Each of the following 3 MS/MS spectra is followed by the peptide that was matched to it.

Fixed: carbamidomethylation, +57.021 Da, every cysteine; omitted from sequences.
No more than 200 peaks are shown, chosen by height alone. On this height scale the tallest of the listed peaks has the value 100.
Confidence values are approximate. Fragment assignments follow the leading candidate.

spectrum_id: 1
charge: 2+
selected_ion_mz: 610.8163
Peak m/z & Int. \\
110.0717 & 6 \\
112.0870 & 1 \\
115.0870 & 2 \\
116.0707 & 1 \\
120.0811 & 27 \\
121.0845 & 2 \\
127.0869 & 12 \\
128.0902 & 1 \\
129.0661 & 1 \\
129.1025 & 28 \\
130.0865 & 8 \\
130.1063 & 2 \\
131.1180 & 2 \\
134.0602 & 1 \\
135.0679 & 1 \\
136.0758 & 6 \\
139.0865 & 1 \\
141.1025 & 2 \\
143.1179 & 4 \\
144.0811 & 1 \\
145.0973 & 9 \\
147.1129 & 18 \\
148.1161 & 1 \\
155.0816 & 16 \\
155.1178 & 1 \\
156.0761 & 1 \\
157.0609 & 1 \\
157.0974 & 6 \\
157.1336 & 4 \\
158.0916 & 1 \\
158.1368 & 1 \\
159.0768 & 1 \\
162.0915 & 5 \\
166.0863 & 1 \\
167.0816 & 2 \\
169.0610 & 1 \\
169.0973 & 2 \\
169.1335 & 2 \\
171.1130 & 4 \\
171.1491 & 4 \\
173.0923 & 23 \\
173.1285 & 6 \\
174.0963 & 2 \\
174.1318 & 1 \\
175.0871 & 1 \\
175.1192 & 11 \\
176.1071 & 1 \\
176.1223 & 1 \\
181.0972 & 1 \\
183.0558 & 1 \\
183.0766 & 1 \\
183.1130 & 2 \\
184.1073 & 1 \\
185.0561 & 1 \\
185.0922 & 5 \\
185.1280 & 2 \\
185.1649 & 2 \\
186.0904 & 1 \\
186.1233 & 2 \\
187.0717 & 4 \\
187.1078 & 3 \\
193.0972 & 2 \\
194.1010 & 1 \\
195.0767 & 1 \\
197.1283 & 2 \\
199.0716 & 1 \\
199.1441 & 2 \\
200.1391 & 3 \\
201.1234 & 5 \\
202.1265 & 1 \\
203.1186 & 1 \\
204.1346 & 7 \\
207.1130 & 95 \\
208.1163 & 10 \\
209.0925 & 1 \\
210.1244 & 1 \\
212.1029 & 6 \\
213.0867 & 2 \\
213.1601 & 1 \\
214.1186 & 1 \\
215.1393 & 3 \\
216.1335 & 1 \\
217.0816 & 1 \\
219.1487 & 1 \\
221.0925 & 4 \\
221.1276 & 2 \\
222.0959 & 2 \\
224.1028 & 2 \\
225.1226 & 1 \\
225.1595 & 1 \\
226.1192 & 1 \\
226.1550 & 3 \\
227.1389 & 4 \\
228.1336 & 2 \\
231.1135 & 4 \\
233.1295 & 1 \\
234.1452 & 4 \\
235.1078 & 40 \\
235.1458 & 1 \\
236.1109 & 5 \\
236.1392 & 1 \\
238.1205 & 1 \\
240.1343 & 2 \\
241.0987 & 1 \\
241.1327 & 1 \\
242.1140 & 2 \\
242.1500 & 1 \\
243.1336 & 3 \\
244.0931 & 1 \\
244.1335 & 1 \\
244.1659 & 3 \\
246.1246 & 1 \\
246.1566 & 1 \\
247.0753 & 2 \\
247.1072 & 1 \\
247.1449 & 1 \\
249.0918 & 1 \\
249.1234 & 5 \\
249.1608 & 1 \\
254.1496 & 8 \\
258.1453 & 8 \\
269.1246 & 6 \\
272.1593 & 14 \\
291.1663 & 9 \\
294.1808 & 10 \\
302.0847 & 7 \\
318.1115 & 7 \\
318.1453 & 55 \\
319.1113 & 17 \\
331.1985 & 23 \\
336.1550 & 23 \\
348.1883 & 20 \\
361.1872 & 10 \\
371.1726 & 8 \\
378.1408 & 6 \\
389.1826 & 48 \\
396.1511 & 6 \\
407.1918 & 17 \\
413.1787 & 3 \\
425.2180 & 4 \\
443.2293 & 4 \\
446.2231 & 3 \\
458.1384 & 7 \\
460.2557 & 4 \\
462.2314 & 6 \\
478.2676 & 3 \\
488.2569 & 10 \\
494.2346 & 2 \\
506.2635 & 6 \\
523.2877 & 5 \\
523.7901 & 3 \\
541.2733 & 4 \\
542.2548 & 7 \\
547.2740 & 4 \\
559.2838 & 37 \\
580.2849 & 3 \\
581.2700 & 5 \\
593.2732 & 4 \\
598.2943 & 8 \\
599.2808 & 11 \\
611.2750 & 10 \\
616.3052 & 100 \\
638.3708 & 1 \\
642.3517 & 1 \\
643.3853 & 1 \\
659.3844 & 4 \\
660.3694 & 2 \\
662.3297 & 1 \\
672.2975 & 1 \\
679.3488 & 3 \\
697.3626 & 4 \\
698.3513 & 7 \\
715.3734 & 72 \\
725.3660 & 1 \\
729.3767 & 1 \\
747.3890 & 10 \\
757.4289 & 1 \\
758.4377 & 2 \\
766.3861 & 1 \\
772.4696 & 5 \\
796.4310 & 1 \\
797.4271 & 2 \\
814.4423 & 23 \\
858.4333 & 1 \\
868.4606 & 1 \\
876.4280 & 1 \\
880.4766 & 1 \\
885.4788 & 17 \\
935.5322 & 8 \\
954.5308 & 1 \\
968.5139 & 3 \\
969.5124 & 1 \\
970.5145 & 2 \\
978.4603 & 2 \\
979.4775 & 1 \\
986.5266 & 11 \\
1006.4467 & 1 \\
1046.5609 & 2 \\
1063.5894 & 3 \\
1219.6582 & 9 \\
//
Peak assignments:
mz,ion
147.1129,y1 +K
204.1346,y2 +G
291.1663,y3 +S
348.1883,y4 +G
462.2314,y5 +N
559.2838,y6 +P
616.3052,y7 +G
715.3734,y8 +V
814.4423,y9 +V
885.4788,y10 +A
986.5266,y11 +T
235.1078,b2 +SF
336.1550,b3 +T
407.1918,b4 +A
506.2635,b5 +V
129.1025,y1-H2O
130.0865,y1-NH3
186.1233,y2-H2O
187.1078,y2-NH3
541.2733,y6-H2O
542.2548,y6-NH3
598.2943,y7-H2O
599.2808,y7-NH3
697.3626,y8-H2O
698.3513,y8-NH3
796.4310,y9-H2O
868.4606,y10-NH3
968.5139,y11-H2O
318.1453,b3-H2O
389.1826,b4-H2O
207.1130,a2
478.2676,a5
127.0869,internal GP-CO
143.1179,internal AV-CO
145.0973,internal TA-CO
155.0816,internal GP
157.0974,internal VG
171.1130,internal AV
171.1491,internal VV-CO
173.0923,internal TA
184.1073,internal PN-CO
199.1441,internal VV
212.1029,internal PN
221.1276,internal FT-CO
231.1135,internal FT-H2O
249.1234,internal FT
254.1496,internal VGP
269.1246,internal GPN
272.1593,internal TAV
413.1787,internal PNGSG
120.0811,imm F
121.0845,imm F isotope
128.0902,internal GP-CO isotope
130.1063,y1-H2O isotope
148.1161,y1 isotope
174.0963,internal TA isotope
208.1163,a2 isotope
236.1109,b2 isotope
969.5124,y11-H2O isotope
Candidate: SFTAVVGPNGSGK
Posterior probability: 99%
Modified residues: none
Neutral mass: 1219.618 Da

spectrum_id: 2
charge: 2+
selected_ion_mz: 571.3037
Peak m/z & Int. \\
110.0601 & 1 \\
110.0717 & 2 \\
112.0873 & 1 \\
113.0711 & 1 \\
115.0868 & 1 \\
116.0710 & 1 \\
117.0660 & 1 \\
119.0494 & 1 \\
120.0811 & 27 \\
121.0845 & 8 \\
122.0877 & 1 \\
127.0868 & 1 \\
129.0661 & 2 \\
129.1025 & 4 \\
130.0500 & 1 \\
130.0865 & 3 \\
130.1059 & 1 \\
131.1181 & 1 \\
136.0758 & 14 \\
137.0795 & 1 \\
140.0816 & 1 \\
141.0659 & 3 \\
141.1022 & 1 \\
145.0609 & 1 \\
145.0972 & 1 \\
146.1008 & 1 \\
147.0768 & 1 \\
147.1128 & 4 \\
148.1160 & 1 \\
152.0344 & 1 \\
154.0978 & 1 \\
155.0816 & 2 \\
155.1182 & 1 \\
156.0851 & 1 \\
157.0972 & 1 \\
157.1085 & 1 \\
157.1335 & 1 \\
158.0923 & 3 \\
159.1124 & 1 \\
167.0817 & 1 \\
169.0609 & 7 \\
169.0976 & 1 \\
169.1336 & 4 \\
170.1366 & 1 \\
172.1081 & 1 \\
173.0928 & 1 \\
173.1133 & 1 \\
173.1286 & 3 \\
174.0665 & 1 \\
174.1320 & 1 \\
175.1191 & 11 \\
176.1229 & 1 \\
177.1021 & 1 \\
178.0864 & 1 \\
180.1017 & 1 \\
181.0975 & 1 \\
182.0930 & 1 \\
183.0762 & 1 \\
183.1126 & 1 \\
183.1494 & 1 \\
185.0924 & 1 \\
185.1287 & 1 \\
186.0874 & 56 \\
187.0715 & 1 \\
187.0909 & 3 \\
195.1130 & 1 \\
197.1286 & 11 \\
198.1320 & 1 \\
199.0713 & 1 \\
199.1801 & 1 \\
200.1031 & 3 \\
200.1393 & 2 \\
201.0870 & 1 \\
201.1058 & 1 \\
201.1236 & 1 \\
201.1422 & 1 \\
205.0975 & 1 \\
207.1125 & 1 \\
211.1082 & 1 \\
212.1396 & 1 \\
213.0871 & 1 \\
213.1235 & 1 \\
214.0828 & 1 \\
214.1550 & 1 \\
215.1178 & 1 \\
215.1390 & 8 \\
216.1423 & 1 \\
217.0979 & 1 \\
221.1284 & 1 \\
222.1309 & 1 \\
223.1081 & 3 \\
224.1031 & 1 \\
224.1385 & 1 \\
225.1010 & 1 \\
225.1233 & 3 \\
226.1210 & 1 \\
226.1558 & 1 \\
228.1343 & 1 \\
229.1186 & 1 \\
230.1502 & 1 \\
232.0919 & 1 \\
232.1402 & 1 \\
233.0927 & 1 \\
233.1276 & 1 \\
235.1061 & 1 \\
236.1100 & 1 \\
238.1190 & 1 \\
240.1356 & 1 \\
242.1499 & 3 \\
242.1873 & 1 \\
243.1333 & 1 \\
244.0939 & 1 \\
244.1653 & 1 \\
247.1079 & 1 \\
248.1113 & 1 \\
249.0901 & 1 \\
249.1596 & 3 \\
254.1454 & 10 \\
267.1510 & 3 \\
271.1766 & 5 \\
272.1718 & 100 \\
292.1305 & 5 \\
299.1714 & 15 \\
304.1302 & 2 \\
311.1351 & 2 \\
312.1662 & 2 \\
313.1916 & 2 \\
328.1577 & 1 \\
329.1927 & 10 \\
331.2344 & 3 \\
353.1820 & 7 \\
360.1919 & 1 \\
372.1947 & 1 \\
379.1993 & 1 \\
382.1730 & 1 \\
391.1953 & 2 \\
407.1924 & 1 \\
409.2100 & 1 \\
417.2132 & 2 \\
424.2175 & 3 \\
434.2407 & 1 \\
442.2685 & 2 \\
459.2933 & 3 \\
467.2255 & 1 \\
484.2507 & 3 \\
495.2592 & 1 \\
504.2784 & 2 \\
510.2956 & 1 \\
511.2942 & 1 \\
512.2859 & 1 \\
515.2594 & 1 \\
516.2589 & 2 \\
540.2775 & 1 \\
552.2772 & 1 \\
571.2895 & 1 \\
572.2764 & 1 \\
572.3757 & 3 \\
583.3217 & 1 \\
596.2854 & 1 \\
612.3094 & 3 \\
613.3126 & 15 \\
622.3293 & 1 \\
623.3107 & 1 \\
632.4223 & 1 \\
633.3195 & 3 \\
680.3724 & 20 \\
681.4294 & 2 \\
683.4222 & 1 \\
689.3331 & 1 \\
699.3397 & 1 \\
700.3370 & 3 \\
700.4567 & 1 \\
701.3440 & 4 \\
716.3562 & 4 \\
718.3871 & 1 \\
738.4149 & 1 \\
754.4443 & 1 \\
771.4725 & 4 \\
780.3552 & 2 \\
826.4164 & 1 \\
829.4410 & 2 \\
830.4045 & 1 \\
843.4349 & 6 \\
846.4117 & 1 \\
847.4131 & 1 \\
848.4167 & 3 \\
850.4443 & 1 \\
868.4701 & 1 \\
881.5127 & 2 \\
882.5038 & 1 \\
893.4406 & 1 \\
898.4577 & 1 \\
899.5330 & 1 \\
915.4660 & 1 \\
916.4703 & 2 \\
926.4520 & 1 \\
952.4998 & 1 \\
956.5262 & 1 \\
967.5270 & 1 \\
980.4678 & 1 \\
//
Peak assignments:
mz,ion
175.1191,y1 +R
272.1718,y2 +P
484.2507,y4 +PD
583.3217,y5 +V
680.3724,y6 +P
843.4349,y7 +Y
956.5262,y8 +I
186.0874,b2 +AN
299.1714,b3 +I
157.1085,y1-H2O
467.2255,y4-NH3
826.4164,y7-NH3
169.0609,b2-NH3
158.0923,a2
271.1766,a3
169.1336,internal PV-CO
185.0924,internal PD-CO
197.1286,internal PV
200.1393,internal NI-CO
213.0871,internal PD
228.1343,internal NI
360.1919,internal YPV
391.1953,internal NIY
409.2100,internal PVPD
112.0873,imm R-NH3
136.0758,imm Y
137.0795,imm Y isotope
170.1366,internal PV-CO isotope
176.1229,y1 isotope
187.0909,b2 isotope
198.1320,internal PV isotope
Candidate: ANIYPVPDPR
Posterior probability: 99%
Modified residues: none
Neutral mass: 1140.593 Da

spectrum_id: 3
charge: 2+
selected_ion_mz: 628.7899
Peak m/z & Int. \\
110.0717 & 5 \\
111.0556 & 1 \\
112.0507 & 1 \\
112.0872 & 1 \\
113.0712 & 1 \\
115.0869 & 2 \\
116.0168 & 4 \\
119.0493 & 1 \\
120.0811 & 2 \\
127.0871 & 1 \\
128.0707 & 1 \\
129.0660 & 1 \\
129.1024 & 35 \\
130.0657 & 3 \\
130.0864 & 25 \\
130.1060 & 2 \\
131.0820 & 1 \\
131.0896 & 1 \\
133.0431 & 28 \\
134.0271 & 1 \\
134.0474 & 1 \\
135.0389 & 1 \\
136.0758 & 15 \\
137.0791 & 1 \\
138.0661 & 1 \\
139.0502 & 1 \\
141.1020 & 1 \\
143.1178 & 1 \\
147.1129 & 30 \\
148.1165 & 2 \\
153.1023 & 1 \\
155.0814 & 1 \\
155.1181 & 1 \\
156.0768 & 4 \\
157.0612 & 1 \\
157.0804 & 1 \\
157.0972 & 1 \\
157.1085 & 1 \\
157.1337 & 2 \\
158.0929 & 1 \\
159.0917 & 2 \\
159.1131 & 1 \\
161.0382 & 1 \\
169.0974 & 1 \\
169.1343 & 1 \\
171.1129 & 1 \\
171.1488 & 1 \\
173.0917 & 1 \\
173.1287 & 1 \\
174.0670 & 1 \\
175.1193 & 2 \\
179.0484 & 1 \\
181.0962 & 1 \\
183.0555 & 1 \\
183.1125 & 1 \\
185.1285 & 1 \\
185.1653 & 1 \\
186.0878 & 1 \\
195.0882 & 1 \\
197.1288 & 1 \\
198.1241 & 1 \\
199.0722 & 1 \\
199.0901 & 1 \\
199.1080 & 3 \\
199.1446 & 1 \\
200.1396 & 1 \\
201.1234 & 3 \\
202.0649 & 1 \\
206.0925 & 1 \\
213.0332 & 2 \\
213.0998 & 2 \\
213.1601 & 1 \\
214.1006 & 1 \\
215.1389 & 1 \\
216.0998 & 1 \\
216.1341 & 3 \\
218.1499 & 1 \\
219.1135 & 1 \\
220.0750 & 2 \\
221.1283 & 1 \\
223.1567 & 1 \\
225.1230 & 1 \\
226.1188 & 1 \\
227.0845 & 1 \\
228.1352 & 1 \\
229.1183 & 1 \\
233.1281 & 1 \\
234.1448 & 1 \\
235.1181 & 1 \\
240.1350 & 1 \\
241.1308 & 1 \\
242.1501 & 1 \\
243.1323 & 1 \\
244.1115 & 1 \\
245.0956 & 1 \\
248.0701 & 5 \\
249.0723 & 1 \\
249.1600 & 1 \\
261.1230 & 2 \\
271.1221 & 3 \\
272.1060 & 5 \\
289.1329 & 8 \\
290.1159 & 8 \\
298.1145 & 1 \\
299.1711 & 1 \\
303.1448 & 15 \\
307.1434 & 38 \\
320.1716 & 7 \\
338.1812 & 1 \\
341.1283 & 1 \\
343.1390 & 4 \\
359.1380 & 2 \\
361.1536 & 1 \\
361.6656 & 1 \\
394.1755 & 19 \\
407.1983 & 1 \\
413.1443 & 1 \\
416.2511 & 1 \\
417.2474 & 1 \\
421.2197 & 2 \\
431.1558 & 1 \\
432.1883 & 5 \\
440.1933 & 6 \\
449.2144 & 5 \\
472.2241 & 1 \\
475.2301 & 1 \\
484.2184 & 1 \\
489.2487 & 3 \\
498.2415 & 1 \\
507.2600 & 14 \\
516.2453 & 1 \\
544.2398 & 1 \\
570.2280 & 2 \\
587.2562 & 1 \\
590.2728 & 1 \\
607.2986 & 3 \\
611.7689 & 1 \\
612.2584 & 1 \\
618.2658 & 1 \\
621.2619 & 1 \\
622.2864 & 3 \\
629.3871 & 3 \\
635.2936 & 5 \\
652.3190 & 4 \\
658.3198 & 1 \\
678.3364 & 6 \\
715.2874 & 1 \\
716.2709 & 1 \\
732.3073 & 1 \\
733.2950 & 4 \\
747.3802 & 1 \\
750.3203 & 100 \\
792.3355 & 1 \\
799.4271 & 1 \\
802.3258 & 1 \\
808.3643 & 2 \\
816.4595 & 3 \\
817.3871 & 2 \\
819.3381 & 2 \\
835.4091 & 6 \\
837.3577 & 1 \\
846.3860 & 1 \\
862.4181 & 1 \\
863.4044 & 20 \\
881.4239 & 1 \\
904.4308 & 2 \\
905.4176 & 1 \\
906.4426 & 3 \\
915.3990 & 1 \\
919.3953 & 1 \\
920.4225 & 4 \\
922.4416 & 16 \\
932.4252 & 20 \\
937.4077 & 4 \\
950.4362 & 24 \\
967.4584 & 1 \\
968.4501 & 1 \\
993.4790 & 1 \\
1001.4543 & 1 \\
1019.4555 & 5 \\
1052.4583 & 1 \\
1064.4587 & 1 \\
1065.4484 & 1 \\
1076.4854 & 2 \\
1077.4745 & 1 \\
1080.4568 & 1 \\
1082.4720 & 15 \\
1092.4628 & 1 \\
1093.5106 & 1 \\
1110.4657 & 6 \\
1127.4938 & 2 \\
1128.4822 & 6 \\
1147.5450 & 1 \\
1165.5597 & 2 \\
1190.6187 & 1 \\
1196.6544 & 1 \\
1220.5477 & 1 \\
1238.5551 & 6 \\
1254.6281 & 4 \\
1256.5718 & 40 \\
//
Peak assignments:
mz,ion
147.1129,y1 +K
307.1434,y2 +C
394.1755,y3 +S
507.2600,y4 +L
622.2864,y5 +D
808.3643,y6 +W
937.4077,y7 +E
1093.5106,y8 +R
320.1716,b2 +YR
449.2144,b3 +E
635.2936,b4 +W
750.3203,b5 +D
863.4044,b6 +L
950.4362,b7 +S
1110.4657,b8 +C
129.1024,y1-H2O
130.0864,y1-NH3
289.1329,y2-H2O
290.1159,y2-NH3
489.2487,y4-H2O
919.3953,y7-H2O
1076.4854,y8-NH3
303.1448,b2-NH3
432.1883,b3-NH3
618.2658,b4-NH3
732.3073,b5-H2O
733.2950,b5-NH3
846.3860,b6-NH3
932.4252,b7-H2O
1092.4628,b8-H2O
421.2197,a3
607.2986,a4
835.4091,a6
922.4416,a7
1082.4720,a8
1256.5718,parent
173.1287,internal LS-CO
183.1125,internal LS-H2O
201.1234,internal LS
220.0750,internal SC-CO
229.1183,internal DL
248.0701,internal SC
361.1536,internal LSC
413.1443,internal EWD-H2O
431.1558,internal EWD
544.2398,internal EWDL
587.2562,internal REWD
112.0872,imm R-NH3
133.0431,imm C(cam)
136.0758,imm Y
159.0917,imm W
130.1060,y1-H2O isotope
131.0896,y1-NH3 isotope
134.0474,imm C(cam) isotope
137.0791,imm Y isotope
148.1165,y1 isotope
249.0723,internal SC isotope
Candidate: YREWDLSCK
Posterior probability: 99%
Modified residues: only the fixed ones
Neutral mass: 1255.565 Da

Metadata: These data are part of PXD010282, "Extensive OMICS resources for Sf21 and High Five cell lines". Organisms in this study: Spodoptera frugiperda and Trichoplusia ni. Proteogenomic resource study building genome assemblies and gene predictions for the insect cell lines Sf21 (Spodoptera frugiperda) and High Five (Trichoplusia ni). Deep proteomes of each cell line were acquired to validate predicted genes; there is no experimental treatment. The proteins had been digested by trypsin. Note that fragments of known charge are reported as if singly charged.